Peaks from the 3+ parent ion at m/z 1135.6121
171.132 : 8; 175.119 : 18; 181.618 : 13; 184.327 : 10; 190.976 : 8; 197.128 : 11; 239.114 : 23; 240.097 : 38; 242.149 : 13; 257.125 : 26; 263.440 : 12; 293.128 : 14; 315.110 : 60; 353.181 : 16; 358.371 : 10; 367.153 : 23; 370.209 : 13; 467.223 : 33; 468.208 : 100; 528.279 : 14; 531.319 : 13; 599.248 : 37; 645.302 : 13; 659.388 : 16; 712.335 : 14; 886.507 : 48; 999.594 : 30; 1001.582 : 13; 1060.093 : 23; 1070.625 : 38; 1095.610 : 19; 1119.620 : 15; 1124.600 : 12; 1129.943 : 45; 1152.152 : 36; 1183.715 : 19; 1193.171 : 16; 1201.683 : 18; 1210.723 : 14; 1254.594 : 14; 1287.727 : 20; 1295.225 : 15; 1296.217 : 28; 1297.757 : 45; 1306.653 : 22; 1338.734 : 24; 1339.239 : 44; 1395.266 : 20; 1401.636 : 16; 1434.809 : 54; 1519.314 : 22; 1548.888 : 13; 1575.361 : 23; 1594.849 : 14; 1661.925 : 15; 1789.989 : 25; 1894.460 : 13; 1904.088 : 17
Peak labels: y1+ (175.12), y5+ (531.32), y6+ (659.39), y8+ (886.51), y9+ (999.59), y10+ (1070.63), y11+ (1183.72), y12+ (1297.76), y13+ (1434.81), y15+ (1661.93), y16+ (1789.99), y24++ (1295.23), y25++ (1338.73), y26++ (1395.27), b2+ (257.13), b3+ (370.21), b2-H2O+ (239.11), b2-NH3+ (240.10), b3-NH3+ (353.18), b4-H2O+ (467.22), b4-NH3+ (468.21), b5-NH3+ (599.25), b6-NH3+ (712.34), parent-NH3+++ (1129.94), int. QL (242.15), y25++ isotope (1339.24)
First choice: QQLDMLSSTVIASQLQNLHNLAIVQQTLAAR (99%)
PTMs: none
Formula: C146H250N44O47S
Bonds covered: 16 of 30
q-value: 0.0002
Species: Drosophila melanogaster
Observed mass: 3403.814 Da

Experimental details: The sample analysed here came from Drosophila melanogaster. Sample conditions: material: ovary; extract: streptavidin-enriched biotinylated peptides. Digest: trypsin. MS instrument: Orbitrap Eclipse | fragmentation: HCD.